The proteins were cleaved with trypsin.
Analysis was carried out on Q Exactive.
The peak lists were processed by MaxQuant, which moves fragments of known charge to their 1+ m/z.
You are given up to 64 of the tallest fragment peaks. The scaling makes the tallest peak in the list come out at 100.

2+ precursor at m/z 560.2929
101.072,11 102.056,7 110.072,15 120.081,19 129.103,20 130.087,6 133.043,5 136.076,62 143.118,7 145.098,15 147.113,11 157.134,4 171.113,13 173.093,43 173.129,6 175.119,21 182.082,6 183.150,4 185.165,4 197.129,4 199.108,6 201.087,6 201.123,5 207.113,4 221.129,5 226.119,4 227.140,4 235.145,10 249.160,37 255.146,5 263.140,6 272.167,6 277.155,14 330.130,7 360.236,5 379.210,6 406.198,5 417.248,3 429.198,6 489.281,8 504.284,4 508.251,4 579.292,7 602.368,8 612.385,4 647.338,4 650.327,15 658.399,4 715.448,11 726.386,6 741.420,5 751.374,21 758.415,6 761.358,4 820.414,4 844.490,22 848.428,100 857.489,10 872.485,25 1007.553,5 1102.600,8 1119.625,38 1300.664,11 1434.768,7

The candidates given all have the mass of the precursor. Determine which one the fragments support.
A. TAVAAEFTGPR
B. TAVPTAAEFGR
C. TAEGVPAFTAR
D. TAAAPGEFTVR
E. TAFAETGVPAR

TAVPTAAEFGR, labeled B.

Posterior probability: 99%
Annotation: [(102.056, "imm E"), (120.081, "imm F"), (145.098, "a2"), (173.093, "b2"), (175.119, "y1"), (379.210, "y3"), (508.251, "y4"), (579.292, "y5"), (650.327, "y6"), (751.374, "y7"), (848.428, "y8")]